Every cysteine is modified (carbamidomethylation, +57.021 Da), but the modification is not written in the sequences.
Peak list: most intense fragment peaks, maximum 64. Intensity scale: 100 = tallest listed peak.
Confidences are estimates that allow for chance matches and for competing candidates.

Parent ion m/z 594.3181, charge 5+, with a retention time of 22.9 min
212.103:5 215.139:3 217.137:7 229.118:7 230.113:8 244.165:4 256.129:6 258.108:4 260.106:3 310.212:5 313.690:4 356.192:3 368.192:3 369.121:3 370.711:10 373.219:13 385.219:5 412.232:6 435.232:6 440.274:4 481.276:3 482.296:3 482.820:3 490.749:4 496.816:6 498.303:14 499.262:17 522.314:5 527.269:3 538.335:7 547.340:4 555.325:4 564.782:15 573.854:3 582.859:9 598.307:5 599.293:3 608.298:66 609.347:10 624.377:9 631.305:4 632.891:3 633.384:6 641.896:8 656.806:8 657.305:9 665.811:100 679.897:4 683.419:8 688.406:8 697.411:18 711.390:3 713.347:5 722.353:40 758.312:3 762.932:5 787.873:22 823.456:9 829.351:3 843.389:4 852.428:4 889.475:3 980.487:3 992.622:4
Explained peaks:
212.103	internal-NP
215.139	internal-IT
229.118	internal-LD
230.113	internal-TQ
258.108	internal-QE
260.106	internal-QM
310.212	internal-PVI
313.690	y5++
356.192	y3-NH3
368.192	b4-NH3
370.711	y6++
373.219	y3
385.219	b4
435.232	y7++
440.274	b9++
481.276	b5-NH3
482.296	internal-PVITA
490.749	y8-NH3++
496.816	b10++
498.303	b5
499.262	y8++
538.335	b11-H2O++
547.340	b11++
555.325	b6
564.782	y9++
573.854	b12-H2O++
582.859	b12++
599.293	y10-H2O++
608.298	y10++
609.347	y5-NH3
624.377	b13-H2O++
633.384	b13++
656.806	y11-H2O++
657.305	y11-H2O++ M+1
665.811	y11++
683.419	b7
688.406	b14-H2O++
697.411	b14++
713.347	y12-H2O++
722.353	y12++
762.932	b15++
787.873	y13++
843.389	y14-NH3++
852.428	y7-NH3
980.487	y8-NH3
992.622	b10
Candidates, best first: {"KANALGKPVITATQMLDSMQENPRPTR": "99%"}
Formula: C125H215N39O40S2
Calculated monoisotopic mass: 2966.5430 Da
Explained intensity: 86%
Cleavages seen: 19 of 26
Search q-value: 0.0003
Neutral mass: 2966.554 Da

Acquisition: Digested with trypsin. These are HCD spectra acquired on Q Exactive.